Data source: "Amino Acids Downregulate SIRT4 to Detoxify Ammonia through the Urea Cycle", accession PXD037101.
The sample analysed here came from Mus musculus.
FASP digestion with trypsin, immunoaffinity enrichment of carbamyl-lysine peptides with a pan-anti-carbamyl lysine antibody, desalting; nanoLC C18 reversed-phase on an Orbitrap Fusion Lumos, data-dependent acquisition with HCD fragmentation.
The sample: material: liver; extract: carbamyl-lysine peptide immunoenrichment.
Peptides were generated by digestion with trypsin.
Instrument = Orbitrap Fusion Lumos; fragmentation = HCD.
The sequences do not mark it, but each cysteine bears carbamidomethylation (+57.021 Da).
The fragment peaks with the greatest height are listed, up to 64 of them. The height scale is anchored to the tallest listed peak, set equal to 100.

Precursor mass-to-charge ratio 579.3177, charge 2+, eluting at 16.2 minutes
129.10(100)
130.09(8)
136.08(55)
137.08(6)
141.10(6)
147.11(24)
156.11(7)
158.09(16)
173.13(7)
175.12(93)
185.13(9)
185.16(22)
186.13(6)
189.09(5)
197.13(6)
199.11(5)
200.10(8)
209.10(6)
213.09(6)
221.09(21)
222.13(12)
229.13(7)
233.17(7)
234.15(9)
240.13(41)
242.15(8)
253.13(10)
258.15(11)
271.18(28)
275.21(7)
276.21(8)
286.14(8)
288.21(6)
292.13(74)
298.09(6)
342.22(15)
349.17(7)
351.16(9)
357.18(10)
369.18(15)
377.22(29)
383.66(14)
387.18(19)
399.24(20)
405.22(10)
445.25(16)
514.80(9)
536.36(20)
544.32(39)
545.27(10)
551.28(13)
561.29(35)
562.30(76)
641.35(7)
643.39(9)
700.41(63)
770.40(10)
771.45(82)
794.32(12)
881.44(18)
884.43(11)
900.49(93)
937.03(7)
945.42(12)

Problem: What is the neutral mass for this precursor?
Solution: 1156.621 Da, from (m/z − 1.00728) × 2.

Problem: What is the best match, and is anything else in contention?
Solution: EKEAGVVAQAR (prob. 0.99)

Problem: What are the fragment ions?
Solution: 175.12 (y1); 445.25 (y4); 544.32 (y5); 643.39 (y6); 700.41 (y7); 771.45 (y8); 900.49 (y9); 514.80 (y10 2+); 258.15 (b2); 387.18 (b3); 158.09 (y1-NH3); 229.13 (y2-NH3); 357.18 (y3-NH3); 240.13 (b2-H2O); 369.18 (b3-H2O)

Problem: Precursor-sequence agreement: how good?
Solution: The theoretical value, m/z 579.3173, yields a relative error of +0.7 ppm.

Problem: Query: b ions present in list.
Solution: b2 and b3.